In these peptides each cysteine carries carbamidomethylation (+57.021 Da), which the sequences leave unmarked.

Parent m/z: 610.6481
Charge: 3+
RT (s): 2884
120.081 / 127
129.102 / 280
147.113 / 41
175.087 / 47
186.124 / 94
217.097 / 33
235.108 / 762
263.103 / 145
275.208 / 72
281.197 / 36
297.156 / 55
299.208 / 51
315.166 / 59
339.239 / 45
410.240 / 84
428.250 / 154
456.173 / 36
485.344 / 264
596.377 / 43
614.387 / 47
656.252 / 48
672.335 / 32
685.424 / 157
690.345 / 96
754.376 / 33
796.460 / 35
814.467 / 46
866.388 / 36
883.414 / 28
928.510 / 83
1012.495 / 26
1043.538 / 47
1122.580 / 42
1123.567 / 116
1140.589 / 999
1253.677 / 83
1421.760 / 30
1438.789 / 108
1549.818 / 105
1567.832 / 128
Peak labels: 147.113 -> y1 +K, 275.208 -> y2 +K, 485.344 -> y4 +PI, 614.387 -> y5 +E, 685.424 -> y6 +A, 814.467 -> y7 +E, 928.510 -> y8 +N, 1043.538 -> y9 +D, 1140.589 -> y10 +P, 1253.677 -> y11 +I, 1438.789 -> y13 +GK, 1567.832 -> y14 +E, 263.103 -> b2 +DF, 690.345 -> b6, 129.102 -> y1-H2O, 596.377 -> y5-H2O, 796.460 -> y7-H2O, 1122.580 -> y10-H2O, 1123.567 -> y10-NH3, 1421.760 -> y13-NH3, 1549.818 -> y14-H2O, 672.335 -> b6-H2O, 235.108 -> a2, 186.124 -> int(GK), 297.156 -> int(EGK-H2O), 299.208 -> int(GKI), 315.166 -> int(EGK), 339.239 -> int(KIP), 428.250 -> int(EGKI), 456.173 -> int(PDNE), 656.252 -> int(PDNEAE), 120.081 -> Imm-F
Best match: DFEGKIPDNEAEPIKK
Match probability: 99%
Modified residues: none; Formula: C81H128N20O28; Calculated mass: 1828.9207 Da; Precursor error: +1.0 ppm; Share of listed intensity explained: 93%; Bond coverage: 12 of 15; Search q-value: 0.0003; Precursor neutral mass: 1828.922 Da

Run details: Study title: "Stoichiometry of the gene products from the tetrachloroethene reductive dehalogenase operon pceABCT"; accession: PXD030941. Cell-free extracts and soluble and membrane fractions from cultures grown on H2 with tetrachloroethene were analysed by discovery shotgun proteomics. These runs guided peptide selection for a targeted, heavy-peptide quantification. Proteolytic enzyme: trypsin. What were the spectra measured on? Orbitrap Exploris 480.